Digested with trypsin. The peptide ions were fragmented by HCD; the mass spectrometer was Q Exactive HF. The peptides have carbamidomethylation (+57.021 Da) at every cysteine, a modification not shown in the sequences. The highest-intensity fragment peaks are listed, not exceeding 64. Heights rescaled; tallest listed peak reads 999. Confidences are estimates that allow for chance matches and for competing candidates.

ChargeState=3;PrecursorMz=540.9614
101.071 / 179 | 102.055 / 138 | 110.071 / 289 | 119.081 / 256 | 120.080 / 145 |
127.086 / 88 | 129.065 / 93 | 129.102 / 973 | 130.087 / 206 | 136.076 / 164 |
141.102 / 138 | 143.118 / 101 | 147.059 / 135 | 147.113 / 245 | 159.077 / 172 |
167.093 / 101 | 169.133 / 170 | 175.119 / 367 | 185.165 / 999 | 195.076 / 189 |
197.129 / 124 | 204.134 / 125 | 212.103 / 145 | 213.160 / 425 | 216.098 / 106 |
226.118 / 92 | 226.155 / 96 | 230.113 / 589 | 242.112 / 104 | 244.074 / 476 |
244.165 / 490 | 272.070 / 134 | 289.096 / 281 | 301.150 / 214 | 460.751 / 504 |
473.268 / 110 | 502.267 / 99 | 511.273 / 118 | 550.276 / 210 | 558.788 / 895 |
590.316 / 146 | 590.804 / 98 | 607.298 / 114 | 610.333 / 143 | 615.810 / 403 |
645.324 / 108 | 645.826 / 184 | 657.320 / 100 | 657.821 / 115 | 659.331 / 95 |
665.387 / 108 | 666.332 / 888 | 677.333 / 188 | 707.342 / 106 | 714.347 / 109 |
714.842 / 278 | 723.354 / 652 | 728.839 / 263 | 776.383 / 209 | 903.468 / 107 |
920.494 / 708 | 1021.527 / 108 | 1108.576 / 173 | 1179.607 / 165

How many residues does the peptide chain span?
Its length is 15 residues.

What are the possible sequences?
{"VLTQASTPVNHTQPK": "firm"}

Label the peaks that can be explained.
y1 147.113
y2 244.165
y4 473.268
y5 610.333
y8 920.494
y8^2 460.751
y9 1021.527
y9^2 511.273
y10 1108.576
y11 1179.607
y11^2 590.316
b2 213.160
y1-H2O 129.102
y1-NH3 130.087
y2-H2O 226.155
y6-NH3 707.342
y8-NH3 903.468
y9-H2O^2 502.267
y12-H2O^2 645.324
y12-NH3^2 645.826
a2 185.165
int TQA 301.150
int PVNHTQ 677.333
Q immonium 101.071
H immonium 110.071

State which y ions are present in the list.
y1, y2, y4, y5, y8, y9, y10 and y11.

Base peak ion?
m/z 185.165 corresponds to a2, i.e. the first 2 residues (VL), charge 1+, minus CO.

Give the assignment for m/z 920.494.
m/z 920.494 represents y8, namely the last 8 residues (PVNHTQPK), charge 1+.